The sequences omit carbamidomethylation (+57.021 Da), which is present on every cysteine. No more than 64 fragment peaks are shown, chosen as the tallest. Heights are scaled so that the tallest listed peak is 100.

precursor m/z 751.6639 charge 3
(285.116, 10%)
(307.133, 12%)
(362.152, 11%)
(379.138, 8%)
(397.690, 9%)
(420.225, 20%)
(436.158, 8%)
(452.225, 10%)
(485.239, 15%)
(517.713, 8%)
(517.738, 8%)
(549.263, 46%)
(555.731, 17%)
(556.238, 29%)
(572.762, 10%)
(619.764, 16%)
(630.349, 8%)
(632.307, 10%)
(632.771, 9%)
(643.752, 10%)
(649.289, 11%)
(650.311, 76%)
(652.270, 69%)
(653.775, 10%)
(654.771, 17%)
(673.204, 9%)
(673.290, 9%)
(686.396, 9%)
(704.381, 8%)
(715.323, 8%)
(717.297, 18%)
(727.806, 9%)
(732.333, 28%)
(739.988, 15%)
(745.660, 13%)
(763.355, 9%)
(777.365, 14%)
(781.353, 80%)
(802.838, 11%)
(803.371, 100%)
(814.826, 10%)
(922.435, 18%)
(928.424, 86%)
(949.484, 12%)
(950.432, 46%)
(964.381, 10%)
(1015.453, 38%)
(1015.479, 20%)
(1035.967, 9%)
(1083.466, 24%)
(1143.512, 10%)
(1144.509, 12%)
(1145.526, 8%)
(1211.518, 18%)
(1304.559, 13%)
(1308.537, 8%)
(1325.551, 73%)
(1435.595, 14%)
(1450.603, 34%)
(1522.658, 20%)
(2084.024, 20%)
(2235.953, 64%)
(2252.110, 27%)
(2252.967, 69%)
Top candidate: SDREIMAFCQSFMTELCK
Posterior probability: 99%
Modifications: only the fixed ones | Mass error: -1.6 ppm | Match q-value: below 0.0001 | Residues the ladder does not order: D2-M6, L16-K18
Fragment annotation:
b7	803.371
y7	928.424
y6	781.353
y5	650.311
b11	1325.551
prec	2252.967
y10^2	652.270
y4	549.263
b8	950.432
y8	1015.453
y11	1450.603
b6	732.333
y17^2	1083.466
y3	420.225
y11-NH3^2	717.297
a8	922.435
b9^2	555.731
b11-NH3^2	654.771
b10^2	619.764
prec-H2O^3	745.660
y9+i	1144.509
y9	1143.512
y10-NH3^2	643.752
y5-H2O	632.307
y6-H2O	763.355
b12-H2O^2	727.806
int. AFC	379.138
b11-NH3	1308.537
int. FCQ	436.158

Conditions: Protease used: trypsin.